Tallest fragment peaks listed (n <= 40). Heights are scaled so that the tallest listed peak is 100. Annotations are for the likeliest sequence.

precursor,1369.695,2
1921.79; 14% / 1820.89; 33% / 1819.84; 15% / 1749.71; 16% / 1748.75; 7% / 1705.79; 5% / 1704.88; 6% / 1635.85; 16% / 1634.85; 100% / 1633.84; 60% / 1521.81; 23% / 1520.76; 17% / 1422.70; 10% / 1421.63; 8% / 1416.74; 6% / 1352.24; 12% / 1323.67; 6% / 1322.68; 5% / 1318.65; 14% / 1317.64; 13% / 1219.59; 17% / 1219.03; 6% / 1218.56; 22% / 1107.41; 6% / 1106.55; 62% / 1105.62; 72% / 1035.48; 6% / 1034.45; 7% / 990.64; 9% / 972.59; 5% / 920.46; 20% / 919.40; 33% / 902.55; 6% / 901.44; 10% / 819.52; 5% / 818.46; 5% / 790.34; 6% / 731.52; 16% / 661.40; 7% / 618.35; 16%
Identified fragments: b3 at 618.35, y6 at 661.40, b4 at 731.52, y7 at 790.34, b5 at 818.46, y8-H2O or b6-H2O at 901.44, y8 at 919.40, y8 isotope at 920.46, b7-H2O at 972.59, b7 at 990.64, y9 at 1034.45, y9 isotope at 1035.48, b8 at 1105.62, b8 isotope at 1106.55, y11 at 1218.56, y12 at 1317.64, b10 at 1322.68, y13 at 1416.74, b11 at 1421.63, b12 at 1520.76, y15 or b13 at 1633.84, b14 at 1704.88, b14 isotope at 1705.79, y16 at 1748.75, y17 at 1819.84
Rank 1: (tmtpro)-ALELSTADGC(cam)VVIADEESTANLR, 99%
Mods: a TMTpro tag on the N-terminus and carbamidomethylation on C10; Calculated mass: 2737.3765 Da; Intensity explained: 61%; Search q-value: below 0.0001; Organism: Streptomyces formicae; Observed mass: 2737.375 Da; Stretches of unproven order: A1-E3, G9-C10, I13-A14, S18-R23

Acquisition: Derived from Streptomyces formicae. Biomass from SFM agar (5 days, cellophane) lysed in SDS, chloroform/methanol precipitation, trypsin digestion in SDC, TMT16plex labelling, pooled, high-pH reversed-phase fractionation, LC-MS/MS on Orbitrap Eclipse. The proteins underwent trypsin digestion. Fragmentation was carried out by CID, with Orbitrap Eclipse as the instrument. The fragment scans are low resolution (about ±0.5 m/z).